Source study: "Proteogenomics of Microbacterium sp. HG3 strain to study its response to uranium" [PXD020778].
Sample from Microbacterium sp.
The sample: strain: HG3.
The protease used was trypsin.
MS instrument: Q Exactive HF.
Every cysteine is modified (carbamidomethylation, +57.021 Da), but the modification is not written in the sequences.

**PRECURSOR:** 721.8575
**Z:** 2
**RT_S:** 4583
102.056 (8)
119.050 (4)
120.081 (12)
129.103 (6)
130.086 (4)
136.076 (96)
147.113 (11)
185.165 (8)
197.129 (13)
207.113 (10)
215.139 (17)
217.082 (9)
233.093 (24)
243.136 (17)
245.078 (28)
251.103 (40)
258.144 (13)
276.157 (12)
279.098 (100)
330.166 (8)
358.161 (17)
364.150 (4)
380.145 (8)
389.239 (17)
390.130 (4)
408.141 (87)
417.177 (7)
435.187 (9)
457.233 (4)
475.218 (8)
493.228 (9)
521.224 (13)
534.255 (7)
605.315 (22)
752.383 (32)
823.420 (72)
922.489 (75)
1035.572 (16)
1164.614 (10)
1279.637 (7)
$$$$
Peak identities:
- b2, 279.098
- immonium Y, 136.076
- b3, 408.141
- y8, 922.489
- y7, 823.420
- a2, 251.103
- y6, 752.383
- internal DE, 245.078
- y5, 605.315
- internal EI-CO, 215.139
- internal EI, 243.136
- internal DEI, 358.161
- y3, 389.239
- y9, 1035.572
- b4, 521.224
- y2-H2O, 258.144
- y2, 276.157
- immonium F, 120.081
- y1, 147.113
- y10, 1164.614
- internal AFSE, 435.187
- a4, 493.228
- internal SE, 217.082
- internal SEI, 330.166
- a3, 380.145
- immonium E, 102.056
- y11, 1279.637
- y1-H2O, 129.103
- internal FSE, 364.150
- y1-NH3, 130.086
- b3-H2O, 390.130
- internal DEIV, 457.233
Best candidate: YDEIVAFSEIEK [near certain, 99%]
Molecular formula: C66H99N13O23; Share of listed intensity explained: 91%; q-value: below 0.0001; Observed mass: 1441.700 Da; Residues the ladder does not order: S8-E9